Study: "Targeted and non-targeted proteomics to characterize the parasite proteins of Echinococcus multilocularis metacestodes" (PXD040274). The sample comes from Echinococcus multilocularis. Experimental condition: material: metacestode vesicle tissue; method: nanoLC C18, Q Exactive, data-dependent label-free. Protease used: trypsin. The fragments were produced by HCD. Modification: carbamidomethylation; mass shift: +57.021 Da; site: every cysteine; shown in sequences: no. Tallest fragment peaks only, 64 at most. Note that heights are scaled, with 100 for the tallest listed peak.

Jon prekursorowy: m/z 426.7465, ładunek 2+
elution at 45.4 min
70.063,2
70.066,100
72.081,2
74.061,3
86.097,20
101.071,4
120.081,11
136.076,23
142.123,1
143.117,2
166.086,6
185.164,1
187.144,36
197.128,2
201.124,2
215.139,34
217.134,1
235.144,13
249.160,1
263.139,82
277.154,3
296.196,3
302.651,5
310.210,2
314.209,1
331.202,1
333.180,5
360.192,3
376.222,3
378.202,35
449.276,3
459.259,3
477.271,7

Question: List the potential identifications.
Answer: {"TLYVIPF": "high, 95%"}

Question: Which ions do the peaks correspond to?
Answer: 70.066 -> immonium P, 72.081 -> immonium V, 74.061 -> a1, 86.097 -> immonium L/I, 120.081 -> immonium F, 136.076 -> immonium Y, 166.086 -> y1, 187.144 -> a2, 197.128 -> b2-H2O, 215.139 -> b2, 249.160 -> LY-CO internal, 263.139 -> y2, 277.154 -> LY internal, 310.210 -> VIP internal, 360.192 -> b3-H2O, 376.222 -> y3, 378.202 -> b3, 449.276 -> a4, 459.259 -> b4-H2O, 477.271 -> b4

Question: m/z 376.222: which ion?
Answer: The ion at m/z 376.222 is y3, corresponding to the last 3 residues (IPF), charge 1+.

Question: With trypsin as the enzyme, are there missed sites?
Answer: Missed cleavages: none.